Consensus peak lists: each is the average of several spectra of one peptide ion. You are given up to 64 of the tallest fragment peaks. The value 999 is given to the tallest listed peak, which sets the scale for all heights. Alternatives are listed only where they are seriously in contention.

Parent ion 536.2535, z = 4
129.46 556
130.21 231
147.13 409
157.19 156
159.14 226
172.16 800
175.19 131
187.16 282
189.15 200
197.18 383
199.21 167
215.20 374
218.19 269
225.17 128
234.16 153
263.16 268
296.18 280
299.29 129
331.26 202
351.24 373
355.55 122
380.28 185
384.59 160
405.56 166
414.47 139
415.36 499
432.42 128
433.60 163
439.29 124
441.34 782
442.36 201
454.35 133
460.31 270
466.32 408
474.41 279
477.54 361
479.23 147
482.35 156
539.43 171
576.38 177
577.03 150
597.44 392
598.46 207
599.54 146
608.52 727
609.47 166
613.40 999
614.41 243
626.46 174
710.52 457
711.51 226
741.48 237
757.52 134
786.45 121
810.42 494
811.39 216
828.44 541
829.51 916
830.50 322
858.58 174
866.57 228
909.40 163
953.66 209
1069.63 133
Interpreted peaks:
  147.13 y1 +K
  218.19 y2 +A
  331.26 y3 +I
  460.31 y4 +E
  597.44 y5 +H
  299.29 y5++
  710.52 y6 +L
  866.57 y8 +GV
  953.66 y9 +S
  477.54 y9++
  608.52 y11++ +M[Oxidation]D
  296.18 b3 +GTH
  482.35 b4 +W
  741.48 b7 +GSD
  828.44 b8 +S
  909.40 b9-H2O
  711.51 y6 iso1
Proposed sequence: GTHWGSDSVM[Oxidation]DSGVLHEIAK (confident, 99%)
Modifications: oxidation on M10 | Elemental formula: C91H140N26O32S | Bonds covered: 13 of 19 | Protein's organism: Zea mays

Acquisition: Taxonomy: Zea mays. Fragmentation by HCD. MS2 resolution: low (0.5 m/z tolerance).